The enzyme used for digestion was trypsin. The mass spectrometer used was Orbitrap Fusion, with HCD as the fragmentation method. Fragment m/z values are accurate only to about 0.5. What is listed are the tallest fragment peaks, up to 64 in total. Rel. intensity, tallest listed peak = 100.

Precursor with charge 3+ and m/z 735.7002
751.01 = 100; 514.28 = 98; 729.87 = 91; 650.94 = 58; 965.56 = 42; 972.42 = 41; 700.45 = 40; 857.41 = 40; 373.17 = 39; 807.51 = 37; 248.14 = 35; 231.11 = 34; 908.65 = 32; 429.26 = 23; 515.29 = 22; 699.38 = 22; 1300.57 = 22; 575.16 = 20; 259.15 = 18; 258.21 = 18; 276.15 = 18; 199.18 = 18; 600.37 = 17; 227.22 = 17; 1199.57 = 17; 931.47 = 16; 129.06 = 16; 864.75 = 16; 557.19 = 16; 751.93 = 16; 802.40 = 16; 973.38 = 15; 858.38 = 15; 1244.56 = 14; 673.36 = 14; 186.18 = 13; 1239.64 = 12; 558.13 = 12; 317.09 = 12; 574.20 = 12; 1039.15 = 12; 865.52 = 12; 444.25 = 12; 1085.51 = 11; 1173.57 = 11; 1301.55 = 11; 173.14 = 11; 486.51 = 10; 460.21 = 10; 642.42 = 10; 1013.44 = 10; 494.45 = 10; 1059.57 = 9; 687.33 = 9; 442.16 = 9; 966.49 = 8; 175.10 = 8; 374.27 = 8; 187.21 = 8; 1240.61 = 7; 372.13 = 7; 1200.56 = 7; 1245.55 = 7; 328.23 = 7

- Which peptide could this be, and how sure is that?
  {"QFNSDITVTNLDGTGKPANGR": "99%"}

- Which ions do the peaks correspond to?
  175.10: y1, 248.14: a2, 259.15: b2-17, 276.15: b2, 328.23: y3-18, 372.13: b3-18, 429.26: y9^2, 460.21: b4-17, 514.28: y5, 515.29: y5 isotope, 574.20: b5-18, 575.16: b5-17, 600.37: y12^2, 642.42: y6, 650.94: y13^2, 699.38: y7, 700.45: y14^2, 729.87: precursor-18^3, 751.01: y15^2, 807.51: y16^2, 857.41: y9, 858.38: y9 isotope, 908.65: y18^2, 965.56: y19^2, 972.42: y10, 973.38: y10 isotope, 1039.15: y20^2, 1085.51: y11, 1199.57: y12, 1200.56: y12 isotope, 1300.57: y13, 1301.55: y13 isotope

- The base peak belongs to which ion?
  The annotation at m/z 751.01 is y15^2, which stands for the last 15 residues (TVTNLDGTGKPANGR), charge 2+.

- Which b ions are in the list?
  b2.

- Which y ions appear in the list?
  y1, y5, y6, y7, y9, y10, y11, y12, y13, y14, y15, y16, y18, y19 and y20.

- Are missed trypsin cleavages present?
  No site was missed.